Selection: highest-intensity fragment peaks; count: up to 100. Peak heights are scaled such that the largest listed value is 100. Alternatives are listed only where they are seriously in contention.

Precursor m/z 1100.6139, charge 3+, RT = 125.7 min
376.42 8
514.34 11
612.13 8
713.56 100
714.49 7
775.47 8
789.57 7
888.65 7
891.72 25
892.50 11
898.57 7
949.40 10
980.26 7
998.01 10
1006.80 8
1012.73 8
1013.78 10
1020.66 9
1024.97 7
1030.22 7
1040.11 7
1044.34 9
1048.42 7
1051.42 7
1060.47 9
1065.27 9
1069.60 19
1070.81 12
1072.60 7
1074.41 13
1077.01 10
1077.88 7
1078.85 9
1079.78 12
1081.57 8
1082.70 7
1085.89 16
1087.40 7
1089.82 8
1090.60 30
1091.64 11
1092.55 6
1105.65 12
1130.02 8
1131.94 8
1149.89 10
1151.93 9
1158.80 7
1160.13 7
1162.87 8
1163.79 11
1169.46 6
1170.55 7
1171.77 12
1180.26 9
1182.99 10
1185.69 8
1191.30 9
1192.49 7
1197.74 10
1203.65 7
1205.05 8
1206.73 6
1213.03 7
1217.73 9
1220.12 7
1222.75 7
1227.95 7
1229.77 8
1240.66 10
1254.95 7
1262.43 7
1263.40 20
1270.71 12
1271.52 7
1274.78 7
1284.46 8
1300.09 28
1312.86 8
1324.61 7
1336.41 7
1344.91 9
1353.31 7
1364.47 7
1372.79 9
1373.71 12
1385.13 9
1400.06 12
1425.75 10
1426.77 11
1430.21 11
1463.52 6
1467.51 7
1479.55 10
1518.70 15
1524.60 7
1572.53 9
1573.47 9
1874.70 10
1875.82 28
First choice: (tmt)-LVLGYLSDPSEDLQDPVSDK(tmt)FFK(tmt)
ID confidence: 0.99
Also possible: none
Theoretical neutral mass: 3298.7945 Da | Bonds covered: 14 of 22 | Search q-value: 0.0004 | Species: Mus musculus | Precursor neutral mass: 3298.820 Da | Residues the ladder does not order: L3-G4, S7-D8, P9-S10, L13-D15, P16-V17, K20-F22
Labelled peaks:
376.42,y1
514.34,y4(2+)
713.56,y8(2+)
775.47,b5
888.65,b6
891.72,y11(2+)
949.40,y12(2+)
1013.78,y13(2+)
1072.60,b8-H2O
1079.78,b18(2+)
1090.60,b8
1091.64,b8 isotope
1105.65,y15(2+)
1197.74,y17-H2O(2+)
1206.73,y17(2+)
1229.77,y6
1263.40,y18(2+)
1274.78,b10
1344.91,y19(2+)
1425.75,y8
1426.77,y8 isotope
1430.21,y21(2+)
1479.55,y22(2+)
1518.70,b12

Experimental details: The biological source of the sample is Mus musculus. Enzyme: trypsin. The measurements used LTQ Orbitrap Velos as the mass spectrometer and CID for fragmentation. Fragment m/z values are accurate only to about 0.5.